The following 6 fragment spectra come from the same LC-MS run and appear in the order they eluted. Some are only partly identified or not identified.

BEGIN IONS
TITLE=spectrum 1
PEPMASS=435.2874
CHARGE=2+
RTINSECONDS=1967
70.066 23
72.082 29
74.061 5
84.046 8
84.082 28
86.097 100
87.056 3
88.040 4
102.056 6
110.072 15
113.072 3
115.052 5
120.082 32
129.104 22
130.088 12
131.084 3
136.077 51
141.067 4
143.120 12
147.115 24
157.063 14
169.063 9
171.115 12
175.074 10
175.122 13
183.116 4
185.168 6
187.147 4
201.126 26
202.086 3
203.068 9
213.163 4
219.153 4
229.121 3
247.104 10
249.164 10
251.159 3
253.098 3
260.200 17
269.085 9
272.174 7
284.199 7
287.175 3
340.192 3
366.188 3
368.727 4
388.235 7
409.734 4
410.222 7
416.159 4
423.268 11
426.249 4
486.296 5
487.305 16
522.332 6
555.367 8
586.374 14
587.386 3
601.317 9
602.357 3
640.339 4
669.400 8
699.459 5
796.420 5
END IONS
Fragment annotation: 175.122 -> y1 +R; 388.235 -> y4 +GVG; 487.305 -> y5 +V; 586.374 -> y6 +V; 699.459 -> y7 +I; 171.115 -> b2 +VA; 284.199 -> b3 +I; 143.120 -> a2; 72.082 -> imm. V; 86.097 -> imm. L/I
First choice: VAIVVGVGR (medium, 75%)
Precursor neutral mass: 868.560 Da

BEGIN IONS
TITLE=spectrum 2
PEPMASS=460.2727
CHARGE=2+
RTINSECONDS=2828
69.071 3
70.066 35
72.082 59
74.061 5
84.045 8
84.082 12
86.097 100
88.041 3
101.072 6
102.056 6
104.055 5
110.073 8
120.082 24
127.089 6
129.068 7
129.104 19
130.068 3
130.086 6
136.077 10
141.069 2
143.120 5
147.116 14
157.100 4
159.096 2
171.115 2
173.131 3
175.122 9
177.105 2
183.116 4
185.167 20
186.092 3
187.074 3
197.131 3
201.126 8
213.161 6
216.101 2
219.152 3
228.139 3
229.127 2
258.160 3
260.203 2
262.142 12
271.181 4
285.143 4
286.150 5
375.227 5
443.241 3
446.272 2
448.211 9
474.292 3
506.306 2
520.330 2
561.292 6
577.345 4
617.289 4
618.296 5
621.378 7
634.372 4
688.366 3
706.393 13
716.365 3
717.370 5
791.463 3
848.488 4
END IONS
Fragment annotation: 147.116 -> y1 +K; 262.142 -> y2 +D; 375.227 -> y3 +I; 474.292 -> y4 +V; 621.378 -> y5 +F; 791.463 -> y7 +GL; 848.488 -> y8 +G; 129.068 -> b2 +AG; 186.092 -> b3 +G; 129.104 -> y1-H2O; 130.086 -> y1-NH3; 101.072 -> a2; 143.120 -> int GL-CO; 171.115 -> int GL; 185.167 -> int VI-CO; 213.161 -> int VI; 72.082 -> imm. V; 84.082 -> imm. K-NH3; 86.097 -> imm. L/I; 88.041 -> imm. D; 120.082 -> imm. F
First choice: AGGLFVIDK (low, 50%); AGGIFVIDK (very low, 30%)
The sequence fits with Ile and with Leu.
Precursor neutral mass: 918.531 Da

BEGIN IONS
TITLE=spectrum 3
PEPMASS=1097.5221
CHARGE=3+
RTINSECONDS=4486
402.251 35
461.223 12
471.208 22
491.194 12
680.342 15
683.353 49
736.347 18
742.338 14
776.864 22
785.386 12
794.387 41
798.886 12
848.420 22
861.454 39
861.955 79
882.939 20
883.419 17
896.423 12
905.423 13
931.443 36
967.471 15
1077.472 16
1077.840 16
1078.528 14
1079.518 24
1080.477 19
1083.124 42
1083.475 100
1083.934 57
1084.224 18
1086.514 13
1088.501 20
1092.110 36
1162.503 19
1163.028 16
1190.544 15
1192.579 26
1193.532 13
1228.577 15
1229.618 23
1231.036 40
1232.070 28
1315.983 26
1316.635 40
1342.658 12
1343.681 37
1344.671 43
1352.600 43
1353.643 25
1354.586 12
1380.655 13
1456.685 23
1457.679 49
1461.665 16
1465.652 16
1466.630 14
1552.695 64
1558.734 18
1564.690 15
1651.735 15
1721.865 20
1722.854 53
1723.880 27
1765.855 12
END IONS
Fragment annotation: 402.251 -> y3 +NLR; 680.342 -> y5 +YD; 794.387 -> y6 +N; 931.443 -> y7 +H; 1352.600 -> y10 +C[+57.0215]NF; 1465.652 -> y11 +L; 1552.695 -> y12 +S; 776.864 -> y12 2+; 1651.735 -> y13 +V; 882.939 -> y14 2+ +L; 1162.503 -> y18 2+; 1231.036 -> y19 2+ +H; 967.471 -> b9; 1080.477 -> y17-NH3 2+; 471.208 -> b5-H2O
First choice: MGNSVK[+43.0058]GIHFC[+57.0215]HDLVSLC[+57.0215]NFHNYDNLR (very low, 30%)
Precursor neutral mass: 3289.544 Da

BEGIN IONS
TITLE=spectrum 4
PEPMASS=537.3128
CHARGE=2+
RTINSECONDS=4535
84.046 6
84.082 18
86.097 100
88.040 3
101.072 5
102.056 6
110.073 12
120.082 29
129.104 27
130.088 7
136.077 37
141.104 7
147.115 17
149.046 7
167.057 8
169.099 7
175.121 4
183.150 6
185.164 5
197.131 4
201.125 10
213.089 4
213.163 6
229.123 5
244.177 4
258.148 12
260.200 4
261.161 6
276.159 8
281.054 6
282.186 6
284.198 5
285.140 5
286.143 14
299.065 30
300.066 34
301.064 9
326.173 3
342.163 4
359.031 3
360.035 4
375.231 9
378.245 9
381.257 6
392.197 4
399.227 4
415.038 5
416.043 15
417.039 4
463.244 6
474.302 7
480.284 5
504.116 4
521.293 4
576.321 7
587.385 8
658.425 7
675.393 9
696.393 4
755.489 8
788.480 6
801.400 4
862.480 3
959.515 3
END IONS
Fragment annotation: 147.115 -> y1 +K; 261.161 -> y2 +N; 392.197 -> y3 +M; 463.244 -> y4 +A; 576.321 -> y5 +I; 675.393 -> y6 +V; 788.480 -> y7 +L; 286.143 -> b3 +DGL; 399.227 -> b4 +L; 129.104 -> y1-H2O; 130.088 -> y1-NH3; 480.284 -> b5-H2O; 88.040 -> a1; 258.148 -> a3; 284.198 -> int GLL; 84.082 -> imm. K-NH3; 86.097 -> imm. L/I
First choice: DGLLVIAMNK (high, 99%)
Calculated monoisotopic mass: 1072.5951 Da | Protein's organism: Homo sapiens | Precursor neutral mass: 1072.611 Da

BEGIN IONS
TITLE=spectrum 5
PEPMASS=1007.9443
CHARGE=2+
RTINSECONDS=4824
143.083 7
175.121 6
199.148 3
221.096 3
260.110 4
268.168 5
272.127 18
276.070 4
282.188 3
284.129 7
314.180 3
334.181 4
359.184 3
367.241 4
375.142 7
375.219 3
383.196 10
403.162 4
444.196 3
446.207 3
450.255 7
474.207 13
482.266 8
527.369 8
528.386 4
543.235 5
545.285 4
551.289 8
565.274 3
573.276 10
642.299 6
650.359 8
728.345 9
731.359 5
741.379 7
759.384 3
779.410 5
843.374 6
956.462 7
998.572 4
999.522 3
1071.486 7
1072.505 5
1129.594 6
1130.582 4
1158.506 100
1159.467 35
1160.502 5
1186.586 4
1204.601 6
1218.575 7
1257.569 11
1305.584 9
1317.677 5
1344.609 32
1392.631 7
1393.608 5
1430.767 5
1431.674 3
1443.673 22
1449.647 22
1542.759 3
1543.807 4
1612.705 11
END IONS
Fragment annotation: 175.121 -> y1 +R; 450.255 -> y3 +FQ; 565.274 -> y4 +D; 728.345 -> y5 +Y; 843.374 -> y6 +D; 956.462 -> y7 +L; 1071.486 -> y8 +D; 1305.584 -> y10 +SF; 1392.631 -> y11 +S; 1449.647 -> y12 +G; 1612.705 -> y13 +Y; 143.083 -> b2 +AA; 272.127 -> b3 +E; 403.162 -> b4 +M
First choice: AAEMYGSSFDLDYDFQR (high, 99%)
Calculated monoisotopic mass: 2013.8415 Da | Protein's organism: Homo sapiens | Precursor neutral mass: 2013.874 Da

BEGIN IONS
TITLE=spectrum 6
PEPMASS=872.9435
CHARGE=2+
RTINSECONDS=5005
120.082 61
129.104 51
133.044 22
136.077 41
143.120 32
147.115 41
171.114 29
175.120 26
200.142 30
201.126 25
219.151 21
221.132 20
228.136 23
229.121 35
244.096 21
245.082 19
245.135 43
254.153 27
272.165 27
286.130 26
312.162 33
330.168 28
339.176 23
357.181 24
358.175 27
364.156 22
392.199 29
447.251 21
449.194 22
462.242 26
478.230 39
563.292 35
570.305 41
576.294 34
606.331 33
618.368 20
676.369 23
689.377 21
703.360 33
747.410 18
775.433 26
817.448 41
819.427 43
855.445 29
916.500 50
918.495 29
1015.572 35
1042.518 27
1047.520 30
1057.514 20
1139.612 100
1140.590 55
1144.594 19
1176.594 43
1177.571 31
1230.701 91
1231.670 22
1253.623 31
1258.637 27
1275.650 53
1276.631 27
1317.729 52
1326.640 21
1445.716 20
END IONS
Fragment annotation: 175.120 -> y1 +R; 576.294 -> y4 +TWN; 689.377 -> y5 +I; 817.448 -> y6 +Q; 916.500 -> y7 +V; 1015.572 -> y8 +V; 1144.594 -> y9 +E; 1258.637 -> y10 +N; 245.082 -> b2 +ED; 330.168 -> a3
First choice: EDIENEVVQITWNR (fairly high, 90%)
Calculated monoisotopic mass: 1743.8428 Da | Protein's organism: Homo sapiens | Precursor neutral mass: 1743.872 Da

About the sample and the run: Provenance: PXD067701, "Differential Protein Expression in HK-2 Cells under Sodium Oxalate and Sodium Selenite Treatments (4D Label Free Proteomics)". Sample origin: Homo sapiens. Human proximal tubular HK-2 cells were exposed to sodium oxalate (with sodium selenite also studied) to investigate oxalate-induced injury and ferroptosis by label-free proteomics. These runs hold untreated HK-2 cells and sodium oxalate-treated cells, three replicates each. Sample details: strain: HK-2; material: cells. Proteins were subjected to digestion with trypsin. Which instrument and fragmentation? Q Exactive and HCD.